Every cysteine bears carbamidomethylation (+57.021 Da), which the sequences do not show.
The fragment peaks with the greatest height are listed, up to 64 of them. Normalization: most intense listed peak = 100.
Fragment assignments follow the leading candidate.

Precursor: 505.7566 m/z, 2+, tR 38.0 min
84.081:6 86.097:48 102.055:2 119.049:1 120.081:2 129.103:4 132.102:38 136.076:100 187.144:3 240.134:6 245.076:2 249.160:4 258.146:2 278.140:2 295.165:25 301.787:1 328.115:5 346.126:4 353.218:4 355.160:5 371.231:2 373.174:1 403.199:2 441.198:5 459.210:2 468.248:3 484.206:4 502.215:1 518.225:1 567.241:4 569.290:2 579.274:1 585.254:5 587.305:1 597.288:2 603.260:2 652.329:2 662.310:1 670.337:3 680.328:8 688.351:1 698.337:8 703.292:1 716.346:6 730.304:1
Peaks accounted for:
y1+ 132.10
y2+ 295.17
b2+ 258.15
b3+ 373.17
b4+ 502.22
b5+ 603.26
b6+ 716.35
b2-H2O+ 240.13
b3-H2O+ 355.16
b4-H2O+ 484.21
b5-H2O+ 585.25
b6-H2O+ 698.34
a1+ 102.06
a6+ 688.35
int(DE) 245.08
int(DET-H2O) 328.12
int(DET) 346.13
int(DETL) 459.21
imm K-NH3 84.08
imm L/I 86.10
imm Y 136.08
Peptide call: EKDETLYL
Est. probability: 99%
Mods: none
Chemical formula: C45H71N9O17
Intensity explained: 82%
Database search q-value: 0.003
Species: Sordaria macrospora
Neutral mass: 1009.499 Da
Specificity: one end was not made by the enzyme
Stretches of unproven order: E1-K2

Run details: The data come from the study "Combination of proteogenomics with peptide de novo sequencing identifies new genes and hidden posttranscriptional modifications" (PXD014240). In terms of species, the sample is from Sordaria macrospora. Sample details: strain: R19027 (wild type); genotype: wild type; genome: PRJNA391581; material: mycelium; time: 7 days; medium: BMM liquid medium; method: trypsin digestion, pH 8. The digest was prepared with trypsin.